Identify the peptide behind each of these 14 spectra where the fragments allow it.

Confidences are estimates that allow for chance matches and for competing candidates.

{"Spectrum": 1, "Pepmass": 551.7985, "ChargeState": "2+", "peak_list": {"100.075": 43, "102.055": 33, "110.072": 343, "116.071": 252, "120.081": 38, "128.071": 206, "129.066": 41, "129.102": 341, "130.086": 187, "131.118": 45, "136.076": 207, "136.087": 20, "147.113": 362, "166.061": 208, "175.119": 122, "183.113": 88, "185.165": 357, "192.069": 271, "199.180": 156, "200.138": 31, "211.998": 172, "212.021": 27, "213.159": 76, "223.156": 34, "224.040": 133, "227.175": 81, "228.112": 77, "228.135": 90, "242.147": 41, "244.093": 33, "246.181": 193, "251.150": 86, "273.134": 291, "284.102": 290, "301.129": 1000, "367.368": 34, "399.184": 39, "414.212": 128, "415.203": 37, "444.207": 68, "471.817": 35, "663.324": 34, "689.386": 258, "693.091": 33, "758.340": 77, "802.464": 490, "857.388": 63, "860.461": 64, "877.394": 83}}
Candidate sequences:
1. YHLSGE(+14.02)GVVK (fairly confident, 85%)
Mass error: +0.5 ppm | Matched intensity: 54% | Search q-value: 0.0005 | Species: Bacillus subtilis | Order not fixed by the main ion series: Y1-H2, S4-G7
Annotation: 110.072 H immonium; 129.102 y1-H2O; 130.086 y1-NH3; 136.076 Y immonium; 147.113 y1; 223.156 int. HL-CO; 246.181 y2; 251.150 int. HL; 273.134 a2; 301.129 b2; 414.212 b3; 689.386 y7; 758.340 b7; 802.464 y8

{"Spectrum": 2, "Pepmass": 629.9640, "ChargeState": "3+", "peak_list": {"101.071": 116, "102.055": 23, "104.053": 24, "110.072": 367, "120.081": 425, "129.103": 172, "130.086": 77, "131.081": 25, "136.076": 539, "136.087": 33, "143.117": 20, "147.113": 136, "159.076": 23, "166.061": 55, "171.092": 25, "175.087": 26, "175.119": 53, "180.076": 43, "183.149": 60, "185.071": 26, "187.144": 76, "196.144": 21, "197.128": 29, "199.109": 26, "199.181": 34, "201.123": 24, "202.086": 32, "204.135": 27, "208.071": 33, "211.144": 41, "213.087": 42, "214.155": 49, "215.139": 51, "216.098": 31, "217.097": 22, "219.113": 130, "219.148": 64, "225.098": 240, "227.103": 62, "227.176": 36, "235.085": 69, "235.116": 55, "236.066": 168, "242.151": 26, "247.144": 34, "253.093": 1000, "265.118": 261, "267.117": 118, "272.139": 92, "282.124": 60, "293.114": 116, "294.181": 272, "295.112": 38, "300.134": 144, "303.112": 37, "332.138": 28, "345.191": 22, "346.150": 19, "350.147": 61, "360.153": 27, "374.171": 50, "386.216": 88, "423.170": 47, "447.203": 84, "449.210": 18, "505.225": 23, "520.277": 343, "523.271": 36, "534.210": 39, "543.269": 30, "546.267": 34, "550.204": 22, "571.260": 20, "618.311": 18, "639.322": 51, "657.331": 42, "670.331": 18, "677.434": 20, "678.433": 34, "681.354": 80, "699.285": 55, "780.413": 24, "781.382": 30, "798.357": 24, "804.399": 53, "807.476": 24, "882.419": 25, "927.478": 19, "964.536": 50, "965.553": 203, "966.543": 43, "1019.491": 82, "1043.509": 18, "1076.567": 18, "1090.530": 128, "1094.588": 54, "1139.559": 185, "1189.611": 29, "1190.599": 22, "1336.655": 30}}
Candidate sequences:
1. DHPW(+15.99)FVASQFHPEFK (leaning, 75%)
Annotation: 101.071 Q immonium; 102.055 E immonium; 110.072 H immonium; 120.081 F immonium; 129.103 y1-H2O; 130.086 y1-NH3; 131.081 int. AS-CO; 147.113 y1; 159.076 int. AS; 199.109 int. PE-CO; 216.098 int. SQ; 219.148 int. FV-CO; 225.098 a2; 227.103 int. PE; 235.085 b2-H2O; 247.144 int. FV; 253.093 b2; 272.139 int. PW(+15.99)-CO; 294.181 y2; 300.134 int. PW(+15.99); 332.138 b3-H2O; 350.147 b3; 374.171 int. PEF; 447.203 int. PW(+15.99)F; 520.277 y4; 534.210 b4-H2O; 546.267 int. PW(+15.99)FV; 639.322 y5-H2O; 657.331 y5; 699.285 b5; 798.357 b6; 804.399 y6; 1019.491 y8; 1090.530 y9; 1189.611 y10; 1336.655 y11

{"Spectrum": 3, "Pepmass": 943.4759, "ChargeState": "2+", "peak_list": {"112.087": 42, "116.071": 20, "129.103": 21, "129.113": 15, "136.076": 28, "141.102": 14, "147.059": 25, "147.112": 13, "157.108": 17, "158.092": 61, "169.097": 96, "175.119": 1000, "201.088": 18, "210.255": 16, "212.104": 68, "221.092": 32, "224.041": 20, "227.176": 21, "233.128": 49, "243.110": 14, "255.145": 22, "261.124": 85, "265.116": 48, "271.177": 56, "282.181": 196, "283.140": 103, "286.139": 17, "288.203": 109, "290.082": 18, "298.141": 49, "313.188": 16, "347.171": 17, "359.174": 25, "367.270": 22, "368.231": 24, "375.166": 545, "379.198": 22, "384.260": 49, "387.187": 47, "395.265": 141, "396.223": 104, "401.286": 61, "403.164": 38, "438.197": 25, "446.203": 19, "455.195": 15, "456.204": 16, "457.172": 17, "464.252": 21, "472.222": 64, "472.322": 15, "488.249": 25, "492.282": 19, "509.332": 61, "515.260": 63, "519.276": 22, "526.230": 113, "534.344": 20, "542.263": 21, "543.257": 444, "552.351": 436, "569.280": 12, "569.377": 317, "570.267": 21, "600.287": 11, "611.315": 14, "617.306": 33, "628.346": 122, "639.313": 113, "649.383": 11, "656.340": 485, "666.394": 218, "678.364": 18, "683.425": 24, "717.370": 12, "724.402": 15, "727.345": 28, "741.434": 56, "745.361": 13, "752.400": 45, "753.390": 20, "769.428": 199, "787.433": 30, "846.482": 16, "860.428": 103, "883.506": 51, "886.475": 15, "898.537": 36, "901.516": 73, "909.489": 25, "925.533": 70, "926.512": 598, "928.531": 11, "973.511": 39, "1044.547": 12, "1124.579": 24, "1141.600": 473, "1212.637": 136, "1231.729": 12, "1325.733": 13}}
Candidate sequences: no reliable match

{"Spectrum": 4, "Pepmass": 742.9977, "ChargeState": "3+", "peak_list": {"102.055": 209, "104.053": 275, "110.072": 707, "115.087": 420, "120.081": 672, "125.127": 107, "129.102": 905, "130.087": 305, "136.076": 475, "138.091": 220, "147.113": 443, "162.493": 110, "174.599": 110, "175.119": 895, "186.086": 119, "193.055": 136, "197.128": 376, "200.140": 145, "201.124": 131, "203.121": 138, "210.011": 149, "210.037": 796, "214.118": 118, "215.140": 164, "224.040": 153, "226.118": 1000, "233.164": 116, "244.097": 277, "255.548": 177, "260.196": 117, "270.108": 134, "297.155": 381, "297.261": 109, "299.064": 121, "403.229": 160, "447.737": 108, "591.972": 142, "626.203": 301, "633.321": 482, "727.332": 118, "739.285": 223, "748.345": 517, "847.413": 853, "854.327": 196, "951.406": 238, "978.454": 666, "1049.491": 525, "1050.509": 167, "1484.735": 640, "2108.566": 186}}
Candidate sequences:
1. ASENAEIDVPQAMVDTELDR with an aluminium ion in place of three protons (+23.958 Da) (unlocalised) (fairly confident, 90%)
Species: Bacillus subtilis
Annotation: 102.055 E immonium; 104.053 M immonium; 175.119 y1; 297.155 int. PQA; 403.229 y3; 626.203 b6; 633.321 y5; 739.285 b7; 748.345 y6; 847.413 y7; 978.454 y8; 1049.491 y9

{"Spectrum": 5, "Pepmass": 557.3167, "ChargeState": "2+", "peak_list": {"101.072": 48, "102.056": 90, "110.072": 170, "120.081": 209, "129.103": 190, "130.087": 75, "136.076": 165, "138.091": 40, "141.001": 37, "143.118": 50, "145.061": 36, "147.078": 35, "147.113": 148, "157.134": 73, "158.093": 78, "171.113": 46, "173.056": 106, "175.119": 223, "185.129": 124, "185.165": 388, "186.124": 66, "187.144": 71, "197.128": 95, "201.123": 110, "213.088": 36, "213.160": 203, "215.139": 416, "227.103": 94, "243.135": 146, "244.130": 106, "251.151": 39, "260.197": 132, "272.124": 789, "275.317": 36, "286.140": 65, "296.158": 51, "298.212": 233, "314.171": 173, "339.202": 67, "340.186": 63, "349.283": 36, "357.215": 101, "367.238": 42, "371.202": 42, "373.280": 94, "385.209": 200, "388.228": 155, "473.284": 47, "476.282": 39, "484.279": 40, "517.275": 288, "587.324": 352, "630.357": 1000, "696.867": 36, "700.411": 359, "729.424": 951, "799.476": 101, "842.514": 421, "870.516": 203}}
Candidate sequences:
1. GDVLVLENVR (confident, 99%)
Mass error: -0.1 ppm | Matched intensity: 59% | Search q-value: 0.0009 | Species: Bacillus subtilis | Order not fixed by the main ion series: G1-D2, N8-V9
Annotation: 102.056 E immonium; 145.061 a2; 158.093 y1-NH3; 173.056 b2; 175.119 y1; 185.165 int. VL-CO; 213.160 int. VL; 215.139 int. LE-CO; 243.135 int. LE; 244.130 a3; 272.124 b3; 357.215 a4; 371.202 y3-NH3; 385.209 b4; 388.228 y3; 484.279 b5; 517.275 y4; 630.357 y5; 729.424 y6; 842.514 y7

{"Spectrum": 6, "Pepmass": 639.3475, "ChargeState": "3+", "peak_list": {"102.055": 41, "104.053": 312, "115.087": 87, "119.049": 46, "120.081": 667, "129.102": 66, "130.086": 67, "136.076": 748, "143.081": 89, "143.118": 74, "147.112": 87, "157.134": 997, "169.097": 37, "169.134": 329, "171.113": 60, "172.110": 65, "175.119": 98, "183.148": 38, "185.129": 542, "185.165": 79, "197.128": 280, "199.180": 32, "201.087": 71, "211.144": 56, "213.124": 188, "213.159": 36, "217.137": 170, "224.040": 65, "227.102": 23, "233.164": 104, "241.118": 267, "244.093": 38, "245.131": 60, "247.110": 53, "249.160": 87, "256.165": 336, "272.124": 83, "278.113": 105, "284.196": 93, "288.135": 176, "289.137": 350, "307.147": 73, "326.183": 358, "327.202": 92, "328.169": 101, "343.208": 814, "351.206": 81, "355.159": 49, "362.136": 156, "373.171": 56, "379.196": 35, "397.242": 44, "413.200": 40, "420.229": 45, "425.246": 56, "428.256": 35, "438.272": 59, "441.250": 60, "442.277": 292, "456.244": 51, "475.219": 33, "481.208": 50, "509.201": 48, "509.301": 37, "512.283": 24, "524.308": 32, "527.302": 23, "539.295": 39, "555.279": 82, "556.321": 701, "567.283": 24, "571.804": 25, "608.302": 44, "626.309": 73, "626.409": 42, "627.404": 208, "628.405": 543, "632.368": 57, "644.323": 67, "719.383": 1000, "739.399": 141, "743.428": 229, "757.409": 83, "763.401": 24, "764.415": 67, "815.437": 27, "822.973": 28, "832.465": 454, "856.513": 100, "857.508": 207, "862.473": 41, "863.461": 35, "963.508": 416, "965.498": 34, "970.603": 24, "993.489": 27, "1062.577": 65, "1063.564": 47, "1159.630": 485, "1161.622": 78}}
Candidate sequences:
1. AIAAETSLPVMLYNVPGR(+14.02) (tentative, 45%)
Annotation: 102.055 E immonium; 104.053 M immonium; 115.087 int. AA-CO; 136.076 Y immonium; 143.081 int. AA; 157.134 a2; 169.134 int. PV-CO; 172.110 y3²⁺; 183.148 int. LP-CO; 185.129 b2; 197.128 int. PV; 201.087 int. AE; 211.144 int. LP; 217.137 int. ML-CO; 245.131 int. ML; 256.165 b3; 272.124 int. AAE; 278.113 int. YN; 326.183 y3-NH3; 327.202 b4; 328.169 int. PVM; 343.208 y3; 373.171 int. AAET; 397.242 int. SLPV; 425.246 y4-NH3; 441.250 int. LPVM; 442.277 y4; 456.244 b5; 539.295 y5-NH3; 556.321 y5; 571.804 y10-NH3²⁺; 626.309 b7-H2O; 644.323 b7; 719.383 y6; 739.399 b8-H2O; 757.409 b8; 815.437 y7-NH3; 832.465 y7; 963.508 y8; 1062.577 y9; 1159.630 y10

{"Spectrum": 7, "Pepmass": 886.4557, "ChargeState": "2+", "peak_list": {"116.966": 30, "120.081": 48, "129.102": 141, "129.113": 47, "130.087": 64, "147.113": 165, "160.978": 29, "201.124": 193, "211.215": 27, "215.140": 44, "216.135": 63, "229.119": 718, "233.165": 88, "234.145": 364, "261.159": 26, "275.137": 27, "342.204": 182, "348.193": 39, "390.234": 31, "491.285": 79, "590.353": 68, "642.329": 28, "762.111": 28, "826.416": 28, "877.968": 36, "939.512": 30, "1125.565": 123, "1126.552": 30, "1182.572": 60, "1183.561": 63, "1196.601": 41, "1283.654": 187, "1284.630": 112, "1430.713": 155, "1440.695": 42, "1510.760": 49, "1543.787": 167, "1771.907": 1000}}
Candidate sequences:
1. VEIFSAGEIVDVTGVSK with a sodium ion in place of a proton (+21.982 Da) (unlocalised) (fairly confident, 90%)
Species: Bacillus subtilis
Annotation: 120.081 F immonium; 129.102 y1-H2O; 130.087 y1-NH3; 147.113 y1; 201.124 a2; 216.135 y2-H2O; 229.119 b2; 233.165 int. IF-CO; 234.145 y2; 261.159 int. IF; 342.204 b3; 348.193 int. IFS; 390.234 y4; 491.285 y5; 590.353 y6; 642.329 y13²⁺; 826.416 y8; 939.512 y9; 1125.565 y11; 1182.572 b11; 1196.601 y12; 1283.654 y13; 1430.713 y14; 1543.787 y15; 1771.907 parent

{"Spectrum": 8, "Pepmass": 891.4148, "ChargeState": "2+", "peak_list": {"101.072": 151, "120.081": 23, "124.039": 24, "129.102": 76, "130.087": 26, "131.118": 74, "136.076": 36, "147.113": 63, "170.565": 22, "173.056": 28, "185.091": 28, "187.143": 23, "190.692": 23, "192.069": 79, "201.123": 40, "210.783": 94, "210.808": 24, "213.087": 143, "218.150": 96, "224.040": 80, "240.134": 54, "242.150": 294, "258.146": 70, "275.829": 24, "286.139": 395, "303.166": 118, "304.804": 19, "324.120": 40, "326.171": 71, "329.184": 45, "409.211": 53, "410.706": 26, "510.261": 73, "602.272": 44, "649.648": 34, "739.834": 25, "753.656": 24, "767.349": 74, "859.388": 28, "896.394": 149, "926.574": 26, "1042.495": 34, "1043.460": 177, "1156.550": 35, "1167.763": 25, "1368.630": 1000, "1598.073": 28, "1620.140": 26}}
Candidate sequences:
1. GDIQPDLFENE(+14.02)YEAK (fairly confident, 85%)
Mass error: -0.3 ppm | Matched intensity: 75% | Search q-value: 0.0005 | Species: Bacillus subtilis | Order not fixed by the main ion series: G1-D2, P5-D6, N10-E11, Y12-E13
Annotation: 101.072 Q immonium; 120.081 F immonium; 129.102 y1-H2O; 130.087 y1-NH3; 136.076 Y immonium; 147.113 y1; 173.056 b2; 185.091 int. PD-CO; 201.123 y2-NH3; 213.087 int. PD; 218.150 y2; 242.150 int. IQ; 258.146 a3; 286.139 b3; 326.171 int. PDL; 329.184 y3-H2O; 510.261 y4; 739.834 y12-H2O²⁺; 767.349 y6; 896.394 y7; 1043.460 y8; 1156.550 y9; 1368.630 y11

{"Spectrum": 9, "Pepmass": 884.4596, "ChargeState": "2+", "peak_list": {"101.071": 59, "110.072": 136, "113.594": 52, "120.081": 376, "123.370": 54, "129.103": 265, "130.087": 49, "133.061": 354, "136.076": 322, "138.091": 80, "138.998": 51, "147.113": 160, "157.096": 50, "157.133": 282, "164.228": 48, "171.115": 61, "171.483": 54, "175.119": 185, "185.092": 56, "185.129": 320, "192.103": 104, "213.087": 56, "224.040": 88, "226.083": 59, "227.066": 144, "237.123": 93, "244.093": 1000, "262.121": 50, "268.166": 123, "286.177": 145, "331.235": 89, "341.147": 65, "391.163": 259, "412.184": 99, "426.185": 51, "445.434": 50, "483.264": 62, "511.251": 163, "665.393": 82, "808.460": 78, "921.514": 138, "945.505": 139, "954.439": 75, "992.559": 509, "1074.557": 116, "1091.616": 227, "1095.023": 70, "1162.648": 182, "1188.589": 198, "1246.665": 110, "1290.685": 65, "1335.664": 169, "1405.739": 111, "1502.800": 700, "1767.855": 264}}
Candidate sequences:
1. ALTFFNEHE(+14.02)LTYLR (fairly confident, 90%)
Mass error: +3.1 ppm | Matched intensity: 33% | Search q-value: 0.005 | Species: Bacillus subtilis | Order not fixed by the main ion series: A1-L2, L10-L13
Annotation: 110.072 H immonium; 120.081 F immonium; 136.076 Y immonium; 157.133 a2; 175.119 y1; 185.129 b2; 268.166 b3-H2O; 286.177 b3; 391.163 int. FNE; 665.393 y5; 808.460 y6; 945.505 y7; 1074.557 y8; 1188.589 y9; 1335.664 y10

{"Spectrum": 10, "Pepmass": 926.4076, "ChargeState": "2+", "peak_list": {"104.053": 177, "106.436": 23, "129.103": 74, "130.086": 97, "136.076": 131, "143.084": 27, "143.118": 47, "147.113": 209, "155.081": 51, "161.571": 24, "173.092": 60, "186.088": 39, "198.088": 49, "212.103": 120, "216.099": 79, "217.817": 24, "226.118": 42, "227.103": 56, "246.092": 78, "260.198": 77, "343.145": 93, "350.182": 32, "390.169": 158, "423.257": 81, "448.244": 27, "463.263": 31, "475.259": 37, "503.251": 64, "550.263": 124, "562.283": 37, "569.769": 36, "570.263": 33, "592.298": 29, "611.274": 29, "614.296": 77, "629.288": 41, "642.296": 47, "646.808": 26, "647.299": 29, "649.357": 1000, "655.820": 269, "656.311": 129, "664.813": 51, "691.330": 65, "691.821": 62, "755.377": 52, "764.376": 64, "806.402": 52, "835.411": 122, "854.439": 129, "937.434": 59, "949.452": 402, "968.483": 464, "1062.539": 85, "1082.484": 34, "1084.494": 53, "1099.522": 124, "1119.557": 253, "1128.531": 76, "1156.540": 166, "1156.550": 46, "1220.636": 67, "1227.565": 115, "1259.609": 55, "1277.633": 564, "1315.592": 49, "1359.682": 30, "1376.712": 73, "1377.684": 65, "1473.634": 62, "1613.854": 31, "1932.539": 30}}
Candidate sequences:
1. NTYGTGC[+71.0371]FMLMNTGE[+14.0157]K (tentative, 40%)
Annotation: 104.053 M immonium; 129.103 y1-H2O; 130.086 y1-NH3; 136.076 Y immonium; 147.113 y1; 198.088 b2-H2O; 216.099 b2; 448.244 y4; 562.283 y5; 806.402 y7; 937.434 y8; 1315.592 y11; 1473.634 y13

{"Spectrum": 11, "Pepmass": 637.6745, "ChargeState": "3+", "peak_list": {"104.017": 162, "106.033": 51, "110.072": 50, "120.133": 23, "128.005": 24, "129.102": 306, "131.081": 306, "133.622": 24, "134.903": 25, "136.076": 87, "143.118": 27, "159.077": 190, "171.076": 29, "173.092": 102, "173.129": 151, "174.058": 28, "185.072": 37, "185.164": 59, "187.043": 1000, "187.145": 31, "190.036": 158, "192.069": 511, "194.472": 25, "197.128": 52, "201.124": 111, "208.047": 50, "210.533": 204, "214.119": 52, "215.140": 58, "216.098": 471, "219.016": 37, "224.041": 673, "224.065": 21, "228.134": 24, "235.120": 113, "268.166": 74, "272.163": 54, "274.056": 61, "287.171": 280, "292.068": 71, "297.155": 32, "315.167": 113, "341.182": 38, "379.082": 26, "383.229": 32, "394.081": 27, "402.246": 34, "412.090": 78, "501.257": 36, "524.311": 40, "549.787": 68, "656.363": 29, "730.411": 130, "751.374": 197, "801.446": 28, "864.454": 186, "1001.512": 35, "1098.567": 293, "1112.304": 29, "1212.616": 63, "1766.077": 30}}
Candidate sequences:
1. SAGVITAVNPHLGYEAAAR(+14.02) (tentative, 60%)
2. SAGVITAVNPHLGYE(+14.02)AAAR (doubtful, 30%)
The doubt is over which residue is modified.
Species: Bacillus subtilis
Annotation (first sequence): 110.072 H immonium; 131.081 a2; 136.076 Y immonium; 159.077 b2; 214.119 int. AAA; 216.098 b3; 228.134 int. AGV; 272.163 int. TAV; 287.171 a4; 297.155 b4-H2O; 315.167 b4; 402.246 y4; 501.257 y9²⁺; 549.787 y10²⁺; 751.374 y7; 864.454 y8; 1001.512 y9; 1098.567 y10; 1212.616 y11

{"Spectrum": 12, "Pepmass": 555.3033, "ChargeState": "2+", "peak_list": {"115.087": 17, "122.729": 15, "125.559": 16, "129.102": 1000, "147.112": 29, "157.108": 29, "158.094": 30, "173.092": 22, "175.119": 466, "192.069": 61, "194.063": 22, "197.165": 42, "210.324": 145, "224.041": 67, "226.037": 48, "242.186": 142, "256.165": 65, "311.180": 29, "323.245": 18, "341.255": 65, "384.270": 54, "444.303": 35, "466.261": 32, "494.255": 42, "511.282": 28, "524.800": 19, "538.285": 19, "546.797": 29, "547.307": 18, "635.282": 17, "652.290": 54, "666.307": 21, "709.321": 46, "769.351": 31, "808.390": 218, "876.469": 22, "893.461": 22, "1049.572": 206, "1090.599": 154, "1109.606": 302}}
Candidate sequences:
1. LKVEGDLRR with an aluminium ion in place of three protons (+23.958 Da); the site is not settled (fairly confident, 90%)
Species: Bacillus subtilis
Annotation: 157.108 y1-H2O; 158.094 y1-NH3; 175.119 y1; 242.186 b2; 323.245 b3-H2O; 341.255 b3; 444.303 y3; 466.261 a4; 494.255 b4; 666.307 b6; 769.351 y6; 1109.606 parent

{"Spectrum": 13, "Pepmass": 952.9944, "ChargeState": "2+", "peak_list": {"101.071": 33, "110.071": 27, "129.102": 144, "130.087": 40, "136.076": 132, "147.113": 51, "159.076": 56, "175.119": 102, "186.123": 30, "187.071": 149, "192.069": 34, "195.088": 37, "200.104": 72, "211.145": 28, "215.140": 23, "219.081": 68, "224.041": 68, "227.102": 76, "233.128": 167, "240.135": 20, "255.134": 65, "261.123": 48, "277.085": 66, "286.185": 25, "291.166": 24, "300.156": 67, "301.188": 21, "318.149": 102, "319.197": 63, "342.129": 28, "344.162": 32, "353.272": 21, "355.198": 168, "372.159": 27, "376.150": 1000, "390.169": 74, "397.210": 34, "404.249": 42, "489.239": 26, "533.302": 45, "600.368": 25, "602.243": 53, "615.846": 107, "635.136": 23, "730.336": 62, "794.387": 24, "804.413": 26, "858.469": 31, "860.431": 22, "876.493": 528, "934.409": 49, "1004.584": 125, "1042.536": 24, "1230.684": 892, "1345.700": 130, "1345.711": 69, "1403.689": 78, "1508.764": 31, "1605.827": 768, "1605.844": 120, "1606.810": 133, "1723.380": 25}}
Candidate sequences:
1. N(+0.98)AIPYDPEKPFVTSGIR (fairly confident, 95%)
Mass error: +3.3 ppm | Matched intensity: 71% | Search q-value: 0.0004 | Species: Bacillus subtilis | Order not fixed by the main ion series: N1-A2, P7-E8, P10-V12, T13-I16
Annotation: 136.076 Y immonium; 159.076 a2; 175.119 y1; 187.071 b2; 211.145 int. IP; 227.102 int. PE; 233.128 int. PY-CO; 261.123 int. PY; 300.156 b3; 342.129 int. DPE; 355.198 int. PEK; 376.150 int. PYD; 397.210 b4; 533.302 y5; 602.243 int. PYDPE; 615.846 y11²⁺; 730.336 int. PYDPEK; 876.493 y8; 1004.584 y9; 1230.684 y11; 1345.711 y12; 1508.764 y13; 1605.827 y14

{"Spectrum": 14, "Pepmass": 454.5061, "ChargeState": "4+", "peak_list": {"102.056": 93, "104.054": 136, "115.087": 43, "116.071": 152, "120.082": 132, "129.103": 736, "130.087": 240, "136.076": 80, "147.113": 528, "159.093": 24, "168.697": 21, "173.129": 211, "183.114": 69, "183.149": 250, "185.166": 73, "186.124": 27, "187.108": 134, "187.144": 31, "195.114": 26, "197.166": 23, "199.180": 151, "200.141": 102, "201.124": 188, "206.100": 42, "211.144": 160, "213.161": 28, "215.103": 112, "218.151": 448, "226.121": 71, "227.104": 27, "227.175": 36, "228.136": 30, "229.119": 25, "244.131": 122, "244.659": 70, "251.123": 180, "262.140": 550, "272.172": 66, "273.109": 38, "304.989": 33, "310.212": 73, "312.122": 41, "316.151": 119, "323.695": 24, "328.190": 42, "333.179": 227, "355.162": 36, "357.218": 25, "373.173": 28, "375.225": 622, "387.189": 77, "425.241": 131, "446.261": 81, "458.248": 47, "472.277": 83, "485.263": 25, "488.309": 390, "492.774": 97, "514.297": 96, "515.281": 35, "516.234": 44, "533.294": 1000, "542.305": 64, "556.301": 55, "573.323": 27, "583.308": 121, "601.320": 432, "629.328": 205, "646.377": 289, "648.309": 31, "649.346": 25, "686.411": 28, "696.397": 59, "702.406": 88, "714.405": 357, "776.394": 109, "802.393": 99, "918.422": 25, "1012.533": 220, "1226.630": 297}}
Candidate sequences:
1. KDEKTGQ(+0.98)PLIDVILDK with an M+2 precursor (fairly confident, 90%)
Matched intensity: 35% | Species: Bacillus subtilis | Order not fixed by the main ion series: K1-D2, K4-I10
Annotation: 102.056 E immonium; 129.103 y1-H2O; 130.087 y1-NH3; 147.113 y1; 226.121 b2-H2O; 227.104 b2-NH3; 244.131 b2; 244.659 y4²⁺; 262.140 y2; 328.190 int. IDV; 355.162 b3-H2O; 357.218 y3-H2O; 373.173 b3; 375.225 y3; 488.309 y4; 556.301 b10²⁺; 702.406 y6; 1226.630 b11

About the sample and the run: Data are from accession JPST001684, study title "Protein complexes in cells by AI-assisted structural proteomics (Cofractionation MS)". Sample from Bacillus subtilis subsp. subtilis str. 168. Digestion: trypsin. Spectra were acquired on Q Exactive.